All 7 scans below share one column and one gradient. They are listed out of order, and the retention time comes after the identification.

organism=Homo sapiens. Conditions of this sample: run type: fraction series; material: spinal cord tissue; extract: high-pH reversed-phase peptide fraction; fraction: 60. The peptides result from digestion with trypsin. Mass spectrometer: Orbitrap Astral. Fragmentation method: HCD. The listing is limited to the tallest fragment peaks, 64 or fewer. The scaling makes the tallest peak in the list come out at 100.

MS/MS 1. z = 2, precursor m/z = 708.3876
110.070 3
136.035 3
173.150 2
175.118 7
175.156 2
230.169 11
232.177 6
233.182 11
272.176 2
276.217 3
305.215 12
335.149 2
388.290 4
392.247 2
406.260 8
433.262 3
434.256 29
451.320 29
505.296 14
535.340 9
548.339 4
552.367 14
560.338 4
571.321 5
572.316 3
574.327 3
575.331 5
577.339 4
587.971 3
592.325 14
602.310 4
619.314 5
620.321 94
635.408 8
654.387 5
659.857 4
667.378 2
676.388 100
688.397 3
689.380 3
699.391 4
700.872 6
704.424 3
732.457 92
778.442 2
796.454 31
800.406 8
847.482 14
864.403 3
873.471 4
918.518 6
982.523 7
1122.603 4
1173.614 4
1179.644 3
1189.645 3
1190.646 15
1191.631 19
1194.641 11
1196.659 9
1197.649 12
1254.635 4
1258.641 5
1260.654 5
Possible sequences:
  [+304.2071]-EADPM[+15.9949]TK[+304.2071] | 0.99
Fragment annotation:
- p-64^2+, 676.39
- b3, 620.32
- y4-64, 732.46
- y4, 796.45
- y1, 451.32
- b1, 434.26
- y2, 552.37
- y5-64, 847.48
- b2, 505.30
- a3, 592.33
- whole tag, 305.22
- y2-17, 535.34
- y3-64, 635.41
- a1, 406.26
- b5-64, 800.41
- y6, 982.52
- y6-64, 918.52
- b3-18, 602.31
- b5, 864.40
- y4-18, 778.44
Retention time: 1.7 min

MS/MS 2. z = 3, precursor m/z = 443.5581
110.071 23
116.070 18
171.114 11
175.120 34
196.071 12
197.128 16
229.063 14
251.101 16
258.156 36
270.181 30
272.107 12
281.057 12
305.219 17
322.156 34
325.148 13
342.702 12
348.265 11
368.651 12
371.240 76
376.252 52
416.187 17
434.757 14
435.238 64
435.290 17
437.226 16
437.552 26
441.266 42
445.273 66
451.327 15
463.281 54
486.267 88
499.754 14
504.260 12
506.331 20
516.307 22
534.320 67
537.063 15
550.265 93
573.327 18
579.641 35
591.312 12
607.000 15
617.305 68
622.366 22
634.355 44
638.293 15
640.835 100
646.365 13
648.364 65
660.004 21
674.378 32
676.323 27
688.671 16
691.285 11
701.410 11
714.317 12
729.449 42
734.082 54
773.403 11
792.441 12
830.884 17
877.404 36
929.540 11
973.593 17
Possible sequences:
  [+304.2071]-ASANMDLM[+15.9949]R | 0.99
Fragment annotation:
- y4, 550.27
- y4-64, 486.27
- y3-64, 371.24
- y5-64, 617.31
- b3, 534.32
- b2-18, 445.27
- b4, 648.36
- y3, 435.24
- b2, 463.28
- b1, 376.25
- b6-17, 877.40
- y2-64, 258.16
- y1, 175.12
- y2, 322.16
- p-18^3+, 437.55
- b3-18, 516.31
- a3, 506.33
- a2, 435.29
Retention time: 2.2 min

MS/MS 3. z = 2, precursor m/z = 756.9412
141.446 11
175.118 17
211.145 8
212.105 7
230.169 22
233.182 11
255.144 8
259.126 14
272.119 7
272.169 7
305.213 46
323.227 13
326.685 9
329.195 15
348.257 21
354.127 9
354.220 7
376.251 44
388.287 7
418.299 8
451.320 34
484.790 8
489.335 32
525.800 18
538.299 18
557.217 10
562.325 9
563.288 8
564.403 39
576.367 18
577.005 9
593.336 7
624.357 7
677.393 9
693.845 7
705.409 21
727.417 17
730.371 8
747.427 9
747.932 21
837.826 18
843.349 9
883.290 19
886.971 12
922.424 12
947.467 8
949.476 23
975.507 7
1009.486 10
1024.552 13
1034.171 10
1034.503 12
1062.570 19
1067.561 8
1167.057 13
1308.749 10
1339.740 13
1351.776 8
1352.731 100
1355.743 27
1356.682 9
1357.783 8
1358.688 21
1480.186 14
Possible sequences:
  [+304.2071]-ALSEEDLK[+304.2071] | 0.99
Fragment annotation:
- whole tag, 305.21
- b1, 376.25
- y2, 564.40
- y1, 451.32
- b2, 489.34
- b6, 949.48
- p-18^2+, 747.93
- b4, 705.41
- a1, 348.26
- b7, 1062.57
- b3, 576.37
- y6, 1024.55
Retention time: 5.2 min

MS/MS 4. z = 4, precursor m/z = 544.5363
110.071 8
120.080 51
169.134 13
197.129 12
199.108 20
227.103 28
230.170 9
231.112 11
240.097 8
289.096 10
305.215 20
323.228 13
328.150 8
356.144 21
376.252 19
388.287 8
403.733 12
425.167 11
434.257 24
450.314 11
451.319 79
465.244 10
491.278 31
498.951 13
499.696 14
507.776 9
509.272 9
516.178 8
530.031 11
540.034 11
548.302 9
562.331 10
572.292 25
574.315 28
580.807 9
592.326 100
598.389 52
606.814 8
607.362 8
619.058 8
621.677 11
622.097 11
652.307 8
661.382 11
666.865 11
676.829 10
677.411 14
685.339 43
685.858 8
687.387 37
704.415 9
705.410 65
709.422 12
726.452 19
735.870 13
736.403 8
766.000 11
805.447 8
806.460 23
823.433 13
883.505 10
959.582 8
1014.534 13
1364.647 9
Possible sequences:
  [+304.2071]-ADTLTPEEC[+57.0215]QQFK[+304.2071] | 0.99
Fragment annotation:
- b3, 592.33
- y1, 451.32
- b4, 705.41
- y2, 598.39
- F immonium, 120.08
- y8^2+, 685.34
- b2, 491.28
- internal-PE, 227.10
- b3-18, 574.32
- y6^2+, 572.29
- b5, 806.46
- internal-PEE, 356.14
- whole tag, 305.22
- internal-TP, 199.11
- y3, 726.45
- b1, 376.25
- a4, 677.41
- y9^2+, 735.87
- y5, 1014.53
- y3-17, 709.42
- p-18^4+, 540.03
- y8-17^2+, 676.83
- internal-C[+57.0215]Q, 289.10
- y5^2+, 507.78
- internal-PEEC[+57.0215], 516.18
- internal-TPE, 328.15
Retention time: 5.9 min

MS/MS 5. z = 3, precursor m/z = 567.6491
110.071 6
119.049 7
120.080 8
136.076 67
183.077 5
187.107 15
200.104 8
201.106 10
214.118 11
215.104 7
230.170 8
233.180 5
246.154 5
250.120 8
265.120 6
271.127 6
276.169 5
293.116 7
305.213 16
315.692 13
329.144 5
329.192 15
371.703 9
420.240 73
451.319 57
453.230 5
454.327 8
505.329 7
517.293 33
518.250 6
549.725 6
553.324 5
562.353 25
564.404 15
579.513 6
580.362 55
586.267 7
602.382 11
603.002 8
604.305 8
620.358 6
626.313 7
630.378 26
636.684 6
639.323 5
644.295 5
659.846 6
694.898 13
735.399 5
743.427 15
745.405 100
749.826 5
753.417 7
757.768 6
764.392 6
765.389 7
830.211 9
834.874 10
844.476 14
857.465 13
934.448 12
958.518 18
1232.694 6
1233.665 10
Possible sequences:
  [+304.2071]-DPIDVNYEK[+304.2071] | 0.99
Fragment annotation:
- b4, 745.41
- b1, 420.24
- Y immonium, 136.08
- y1, 451.32
- y2, 580.36
- b2, 517.29
- b3, 630.38
- y2-18, 562.35
- b6, 958.52
- whole tag, 305.21
- y3, 743.43
- internal-DV-28, 187.11
- b5, 844.48
- y4, 857.47
- internal-VN, 214.12
- a3, 602.38
- internal-YE, 293.12
- internal-DV, 215.10
- internal-YE-28, 265.12
- internal-DVN, 329.14
Retention time: 6.2 min

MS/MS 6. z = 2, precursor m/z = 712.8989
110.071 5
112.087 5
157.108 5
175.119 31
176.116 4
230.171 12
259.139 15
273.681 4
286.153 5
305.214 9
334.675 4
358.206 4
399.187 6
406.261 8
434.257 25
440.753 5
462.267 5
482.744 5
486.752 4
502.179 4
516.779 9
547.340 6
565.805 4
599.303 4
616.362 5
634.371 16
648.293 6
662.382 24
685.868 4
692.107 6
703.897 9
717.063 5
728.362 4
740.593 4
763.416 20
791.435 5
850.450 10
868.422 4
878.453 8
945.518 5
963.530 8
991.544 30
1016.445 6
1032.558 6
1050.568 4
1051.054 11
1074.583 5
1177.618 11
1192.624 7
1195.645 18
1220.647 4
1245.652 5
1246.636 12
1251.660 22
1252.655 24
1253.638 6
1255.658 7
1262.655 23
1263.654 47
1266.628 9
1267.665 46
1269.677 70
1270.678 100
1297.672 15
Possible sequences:
  [+304.2071]-EISESLSVTR | 0.99
Fragment annotation:
- y1, 175.12
- y9, 991.54
- b1, 434.26
- y6, 662.38
- b4, 763.42
- b3, 634.37
- y2-17, 259.14
- b5, 850.45
- whole tag, 305.21
- p-18^2+, 703.90
- y8, 878.45
- b6, 963.53
- a1, 406.26
- b7-18, 1032.56
- b2, 547.34
- b3-18, 616.36
- y4, 462.27
- y1-18, 157.11
- b6-18, 945.52
- y7, 791.44
- R-17 immonium, 112.09
- b7, 1050.57
- y3-17, 358.21
Retention time: 4.5 min

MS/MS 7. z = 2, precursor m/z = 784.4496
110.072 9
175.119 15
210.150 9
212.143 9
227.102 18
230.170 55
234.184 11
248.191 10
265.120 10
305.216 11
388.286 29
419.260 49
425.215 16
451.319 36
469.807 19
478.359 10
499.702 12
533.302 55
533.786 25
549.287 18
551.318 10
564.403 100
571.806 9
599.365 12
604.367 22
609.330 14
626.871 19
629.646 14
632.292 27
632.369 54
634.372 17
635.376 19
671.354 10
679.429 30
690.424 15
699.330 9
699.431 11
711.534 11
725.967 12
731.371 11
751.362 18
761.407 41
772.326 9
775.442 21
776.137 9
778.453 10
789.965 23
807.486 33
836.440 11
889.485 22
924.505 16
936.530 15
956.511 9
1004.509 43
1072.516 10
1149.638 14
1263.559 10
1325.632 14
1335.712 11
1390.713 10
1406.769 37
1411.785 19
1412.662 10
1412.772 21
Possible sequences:
  [+304.2071]-NNVEQDLK[+304.2071] | 0.99
Fragment annotation:
- y2, 564.40
- b2, 533.30
- b3, 632.37
- b1, 419.26
- b6, 1004.51
- b4, 761.41
- y1, 451.32
- y4, 807.49
- y3, 679.43
- a3, 604.37
- p-18^2+, 775.44
- y5, 936.53
- y7, 1149.64
- whole tag, 305.22
Retention time: 3.3 min